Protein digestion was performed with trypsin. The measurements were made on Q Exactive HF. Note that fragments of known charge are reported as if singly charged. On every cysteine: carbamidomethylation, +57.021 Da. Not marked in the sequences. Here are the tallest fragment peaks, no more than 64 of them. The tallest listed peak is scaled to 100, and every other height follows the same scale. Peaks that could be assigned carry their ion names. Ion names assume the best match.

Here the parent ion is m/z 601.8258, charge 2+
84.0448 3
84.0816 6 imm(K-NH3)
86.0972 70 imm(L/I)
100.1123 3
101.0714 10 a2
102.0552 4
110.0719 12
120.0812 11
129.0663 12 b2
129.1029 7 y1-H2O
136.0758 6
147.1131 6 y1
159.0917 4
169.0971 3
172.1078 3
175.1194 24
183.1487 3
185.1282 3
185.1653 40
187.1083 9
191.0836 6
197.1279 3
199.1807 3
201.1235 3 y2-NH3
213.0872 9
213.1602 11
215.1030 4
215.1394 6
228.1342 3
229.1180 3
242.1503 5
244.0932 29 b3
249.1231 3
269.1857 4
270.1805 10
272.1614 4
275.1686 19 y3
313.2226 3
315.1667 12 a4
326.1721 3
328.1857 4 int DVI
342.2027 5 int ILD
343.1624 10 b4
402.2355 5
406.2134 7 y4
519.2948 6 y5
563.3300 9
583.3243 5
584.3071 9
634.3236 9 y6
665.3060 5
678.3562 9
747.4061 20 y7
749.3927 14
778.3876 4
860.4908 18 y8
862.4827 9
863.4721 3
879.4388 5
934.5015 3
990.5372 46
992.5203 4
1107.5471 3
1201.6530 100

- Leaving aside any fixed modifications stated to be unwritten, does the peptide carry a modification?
  No, none to report.

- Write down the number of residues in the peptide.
  Peptide length = 12 residues.

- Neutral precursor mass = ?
  By the relation M = (m/z − 1.00728) × 2, M is 1201.637 Da.

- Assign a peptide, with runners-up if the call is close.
  GADVILDIMGAK (confidence 0.99)

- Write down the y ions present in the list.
  y1, y3, y4, y5, y6, y7 and y8.

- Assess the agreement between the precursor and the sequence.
  Calc. m/z 601.8261, error -0.5 ppm.

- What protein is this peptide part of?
  Phthiocerol synthesis polyketide synthase type I PpsC (ppsC1, A0ABY3Z7M3), residues 208 to 219.